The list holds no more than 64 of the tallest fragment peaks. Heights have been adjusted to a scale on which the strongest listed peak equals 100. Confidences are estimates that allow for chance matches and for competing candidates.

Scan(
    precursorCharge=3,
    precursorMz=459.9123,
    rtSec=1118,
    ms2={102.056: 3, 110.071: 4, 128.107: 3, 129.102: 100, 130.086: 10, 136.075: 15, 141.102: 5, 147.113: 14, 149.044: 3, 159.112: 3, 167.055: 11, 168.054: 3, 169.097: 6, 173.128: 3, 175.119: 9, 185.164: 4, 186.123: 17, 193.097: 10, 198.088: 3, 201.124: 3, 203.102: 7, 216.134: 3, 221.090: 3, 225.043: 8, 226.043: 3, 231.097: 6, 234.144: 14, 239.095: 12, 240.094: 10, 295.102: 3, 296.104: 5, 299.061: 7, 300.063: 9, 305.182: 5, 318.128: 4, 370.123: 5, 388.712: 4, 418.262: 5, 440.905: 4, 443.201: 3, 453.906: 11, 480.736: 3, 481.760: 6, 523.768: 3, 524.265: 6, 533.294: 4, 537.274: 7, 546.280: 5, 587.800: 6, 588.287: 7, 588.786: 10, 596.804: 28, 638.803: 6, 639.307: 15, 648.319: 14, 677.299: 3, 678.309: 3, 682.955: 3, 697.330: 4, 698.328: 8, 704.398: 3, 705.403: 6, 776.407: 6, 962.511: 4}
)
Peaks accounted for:
147.113 y1
234.144 y2
305.182 y3
418.262 y4
533.294 y5
648.319 y6
776.407 y7
388.712 y7²⁺
962.511 y9
481.760 y9²⁺
546.280 y10²⁺
596.804 y11²⁺
440.905 y12³⁺
186.123 b2
480.736 b9²⁺
537.274 b10²⁺
129.102 y1-H2O
130.086 y1-NH3
216.134 y2-H2O
201.124 y4-NH3²⁺
587.800 y11-H2O²⁺
588.287 y11-NH3²⁺
169.097 b2-NH3
453.906 precursor-H2O³⁺
318.128 internal-TES
102.056 Imm-E
588.786 y11-NH3²⁺ 13C
Sequence: GKTESVKDDLASK (confidence 0.99)
Mods: none | Theoretical neutral mass: 1376.7147 Da | Share of listed intensity explained: 58% | Protein's organism: Marchantia polymorpha | Neutral mass: 1376.715 Da

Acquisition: Derived from Marchantia polymorpha. Peptides were generated by digestion with trypsin. Peptides were fragmented with HCD and the spectra were recorded on Q Exactive Plus.